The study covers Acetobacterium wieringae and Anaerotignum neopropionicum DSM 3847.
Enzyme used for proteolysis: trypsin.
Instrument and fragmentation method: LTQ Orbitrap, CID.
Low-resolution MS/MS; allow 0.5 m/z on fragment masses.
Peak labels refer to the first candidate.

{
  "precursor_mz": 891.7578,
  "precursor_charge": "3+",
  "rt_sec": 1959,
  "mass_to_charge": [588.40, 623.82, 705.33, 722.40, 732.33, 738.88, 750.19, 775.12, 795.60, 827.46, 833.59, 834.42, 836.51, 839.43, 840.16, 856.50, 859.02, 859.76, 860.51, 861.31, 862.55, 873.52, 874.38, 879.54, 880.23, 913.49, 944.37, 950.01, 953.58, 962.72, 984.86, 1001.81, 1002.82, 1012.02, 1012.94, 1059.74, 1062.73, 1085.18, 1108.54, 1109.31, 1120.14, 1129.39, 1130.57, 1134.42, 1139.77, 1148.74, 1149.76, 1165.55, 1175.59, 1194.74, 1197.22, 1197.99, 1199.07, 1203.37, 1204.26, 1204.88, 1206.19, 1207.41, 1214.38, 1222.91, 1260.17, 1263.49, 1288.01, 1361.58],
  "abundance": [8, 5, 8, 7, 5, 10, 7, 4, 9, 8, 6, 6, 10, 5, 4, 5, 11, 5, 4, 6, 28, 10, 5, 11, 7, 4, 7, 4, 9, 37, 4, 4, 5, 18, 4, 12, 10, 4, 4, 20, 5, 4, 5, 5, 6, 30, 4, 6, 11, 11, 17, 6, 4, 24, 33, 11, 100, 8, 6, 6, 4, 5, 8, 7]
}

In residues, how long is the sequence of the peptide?
25 residues in total.

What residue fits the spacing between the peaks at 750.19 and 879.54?
A difference of 129.35 is observed; it matches glutamate (E), residue mass 129.04.

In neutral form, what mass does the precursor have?
(m/z − 1.00728) × 3 = 2672.252 Da.

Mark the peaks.
722.40 -> y6; 836.51 -> y7 +N; 862.55 -> y16++; 962.72 -> y18++ +EA; 1012.02 -> y19++ +V; 1062.73 -> y20++ +T; 1120.14 -> y21++ +D; 1148.74 -> y22++ +G; 1206.19 -> y23++ +D; 1288.01 -> y24++ +Y; 859.02 -> y24+++; 750.19 -> b7; 879.54 -> b8 +E; 705.33 -> y6-NH3; 953.58 -> y18-H2O++; 1197.22 -> y23-H2O++; 732.33 -> b7-H2O

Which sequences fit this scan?
VYDGDTVEAGDEITEGSVNPHDILK
Posterior probability: 0.99
Runners-up: none found

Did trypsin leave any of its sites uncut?
None were missed.